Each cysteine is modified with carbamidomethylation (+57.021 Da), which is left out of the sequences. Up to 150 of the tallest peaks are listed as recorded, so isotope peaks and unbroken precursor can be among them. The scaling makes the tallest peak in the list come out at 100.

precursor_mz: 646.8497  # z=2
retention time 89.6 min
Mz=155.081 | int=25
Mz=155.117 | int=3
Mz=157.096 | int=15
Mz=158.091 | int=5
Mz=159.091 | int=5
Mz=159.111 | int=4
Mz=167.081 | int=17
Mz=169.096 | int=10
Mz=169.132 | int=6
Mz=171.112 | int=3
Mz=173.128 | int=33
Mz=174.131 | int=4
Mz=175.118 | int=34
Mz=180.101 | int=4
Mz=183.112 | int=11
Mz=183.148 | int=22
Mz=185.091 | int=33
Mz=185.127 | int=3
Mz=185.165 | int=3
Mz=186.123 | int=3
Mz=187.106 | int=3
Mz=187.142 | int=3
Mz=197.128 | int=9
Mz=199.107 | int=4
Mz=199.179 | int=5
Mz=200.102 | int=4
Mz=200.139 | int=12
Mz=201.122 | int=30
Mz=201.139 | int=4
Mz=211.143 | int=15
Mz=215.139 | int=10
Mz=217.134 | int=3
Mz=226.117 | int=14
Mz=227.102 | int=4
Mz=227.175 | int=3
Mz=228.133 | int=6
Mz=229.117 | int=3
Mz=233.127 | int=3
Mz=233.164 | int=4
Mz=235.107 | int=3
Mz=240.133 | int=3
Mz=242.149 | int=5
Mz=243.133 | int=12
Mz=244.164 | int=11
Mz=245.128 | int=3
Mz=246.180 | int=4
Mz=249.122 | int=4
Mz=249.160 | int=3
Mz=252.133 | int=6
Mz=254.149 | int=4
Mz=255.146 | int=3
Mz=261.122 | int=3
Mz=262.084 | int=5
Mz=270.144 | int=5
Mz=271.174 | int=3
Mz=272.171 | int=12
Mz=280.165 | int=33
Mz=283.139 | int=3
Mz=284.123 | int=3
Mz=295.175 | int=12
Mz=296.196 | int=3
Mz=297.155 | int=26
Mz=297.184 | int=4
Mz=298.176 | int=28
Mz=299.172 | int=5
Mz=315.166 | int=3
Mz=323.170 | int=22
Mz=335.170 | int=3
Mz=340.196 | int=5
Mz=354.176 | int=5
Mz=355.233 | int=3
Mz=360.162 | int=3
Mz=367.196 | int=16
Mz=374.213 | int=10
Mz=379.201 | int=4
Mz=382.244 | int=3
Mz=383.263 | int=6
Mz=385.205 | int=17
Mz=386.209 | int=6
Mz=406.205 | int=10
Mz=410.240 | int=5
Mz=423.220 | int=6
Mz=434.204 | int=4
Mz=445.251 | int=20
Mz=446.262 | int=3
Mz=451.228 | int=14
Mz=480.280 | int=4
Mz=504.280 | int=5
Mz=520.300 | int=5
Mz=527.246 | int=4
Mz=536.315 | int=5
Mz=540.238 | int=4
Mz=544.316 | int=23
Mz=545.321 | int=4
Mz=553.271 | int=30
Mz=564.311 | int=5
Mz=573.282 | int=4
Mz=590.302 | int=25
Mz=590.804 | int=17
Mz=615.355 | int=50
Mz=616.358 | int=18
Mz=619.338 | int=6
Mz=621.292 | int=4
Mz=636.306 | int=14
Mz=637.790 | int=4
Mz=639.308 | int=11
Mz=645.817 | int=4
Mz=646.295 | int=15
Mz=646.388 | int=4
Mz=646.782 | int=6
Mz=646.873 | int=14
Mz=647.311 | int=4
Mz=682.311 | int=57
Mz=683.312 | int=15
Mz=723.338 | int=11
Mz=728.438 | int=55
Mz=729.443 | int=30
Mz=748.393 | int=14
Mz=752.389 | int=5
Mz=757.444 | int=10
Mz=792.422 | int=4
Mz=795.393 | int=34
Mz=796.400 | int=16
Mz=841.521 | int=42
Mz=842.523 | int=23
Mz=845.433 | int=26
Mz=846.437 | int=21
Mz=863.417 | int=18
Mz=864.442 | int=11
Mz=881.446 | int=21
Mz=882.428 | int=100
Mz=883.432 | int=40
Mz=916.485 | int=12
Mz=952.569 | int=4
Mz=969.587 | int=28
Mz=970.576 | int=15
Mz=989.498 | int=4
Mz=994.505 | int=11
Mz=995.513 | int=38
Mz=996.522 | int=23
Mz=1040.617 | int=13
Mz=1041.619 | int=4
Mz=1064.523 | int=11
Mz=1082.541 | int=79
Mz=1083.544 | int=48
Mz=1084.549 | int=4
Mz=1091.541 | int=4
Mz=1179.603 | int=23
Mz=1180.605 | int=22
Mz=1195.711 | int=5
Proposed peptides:
#1 IPSLSIESSFGR, 0.90
Chemical formula: C57H93N15O19 | Precursor error: +5.9 ppm | Share of listed intensity explained: 38% | Neutral mass: 1291.685 Da
Peak identities:
ion	m/z
y1 +R	175.118
y5	553.271
y6 +E	682.311
y7 +I	795.393
y8 +S	882.428
y9 +L	995.513
y10 +S	1082.541
y11 +P	1179.603
y11²⁺	590.302
b2 +IP	211.143
b3 +S	298.176
y1-NH3	158.091
y10-H2O	1064.523
b3-H2O	280.165
b5-H2O	480.280
a2	183.148
int(PSLS)	385.205
int(PSLS) isotope	386.209
y11²⁺ isotope	590.804
y6 isotope	683.312
y7 isotope	796.400
y8 isotope	883.432
y9 isotope	996.522
y10 isotope	1083.544
y10 2nd isotope	1084.549
y11 isotope	1180.605

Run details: The protease used was trypsin. Run on Q Exactive.